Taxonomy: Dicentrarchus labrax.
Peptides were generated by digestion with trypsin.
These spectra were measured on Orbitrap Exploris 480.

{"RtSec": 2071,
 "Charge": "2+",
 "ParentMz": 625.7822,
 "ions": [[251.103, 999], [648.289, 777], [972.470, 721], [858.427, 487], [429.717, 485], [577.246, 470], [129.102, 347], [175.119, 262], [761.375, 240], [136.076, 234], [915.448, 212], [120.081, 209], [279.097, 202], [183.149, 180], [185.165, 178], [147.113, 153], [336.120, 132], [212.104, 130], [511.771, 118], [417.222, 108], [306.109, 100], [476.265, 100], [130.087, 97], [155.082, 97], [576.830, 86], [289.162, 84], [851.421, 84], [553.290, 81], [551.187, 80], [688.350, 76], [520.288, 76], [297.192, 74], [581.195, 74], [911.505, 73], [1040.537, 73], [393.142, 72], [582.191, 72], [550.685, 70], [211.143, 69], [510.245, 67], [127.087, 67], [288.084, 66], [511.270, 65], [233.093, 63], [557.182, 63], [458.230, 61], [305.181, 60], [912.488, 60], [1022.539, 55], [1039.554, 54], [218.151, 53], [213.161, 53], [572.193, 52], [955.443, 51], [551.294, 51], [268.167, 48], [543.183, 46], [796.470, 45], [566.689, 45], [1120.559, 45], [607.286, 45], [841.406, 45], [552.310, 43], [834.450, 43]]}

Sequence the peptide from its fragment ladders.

The precursor at m/z 625.7822 with charge 2+ has a neutral mass of 1249.550 Da.

The y-ion series, read from the C-terminus, with a start of 19.018 (water plus a proton):
y1 175.119: +156.101 = R
y2 289.162: +114.043 = N
y3 417.222: +128.060 = Q
y5 648.289: +231.067 = possibly A + C(+57.02) (order not shown)
y6 761.375: +113.086 = L/I
y7 858.427: +97.052 = P
y8 915.448: +57.021 = G
y9 972.470: +57.022 = G
Last y -> MH+ (whole peptide): 278.09 = possibly D + Y, or M + M(+15.99) (order not shown)

Stepping through the b ions from the N-terminus, beginning from a proton (1.007):
b2 279.097: +278.090 = possibly D + Y, or F + M, or M + M(+15.99) (order not shown)
b3 336.120: +57.023 = G
b4 393.142: +57.022 = G

Putting the steps together: [278.090]GGPL[231.067]QNR. This is not a full sequence. Mass does not tell L from I, so L stands for either.

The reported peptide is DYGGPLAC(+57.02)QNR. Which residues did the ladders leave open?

278.090 Da is DY, whose residues add up to 278.090.
231.067 Da is AC(+57.02), whose residues add up to 231.068.
Whole peptide: calculated 1249.551 Da, measured 1249.550.

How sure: secure, 99%
Ion assignments: {"internal GP-CO": 127.087, "immonium Y": 136.076, "internal GP": 155.082, "y1": 175.119, "internal PL-CO": 183.149, "internal PL": 211.143, "internal GGP": 212.104, "a2": 251.103, "internal GPL": 268.167, "b2": 279.097, "y2": 289.162, "b3": 336.120, "b4": 393.142, "y3": 417.222, "y7^2": 429.717, "y8^2": 458.230, "y5": 648.289, "y6": 761.375, "y7-NH3": 841.406, "y7": 858.427, "y8": 915.448, "y9-NH3": 955.443, "y9": 972.470}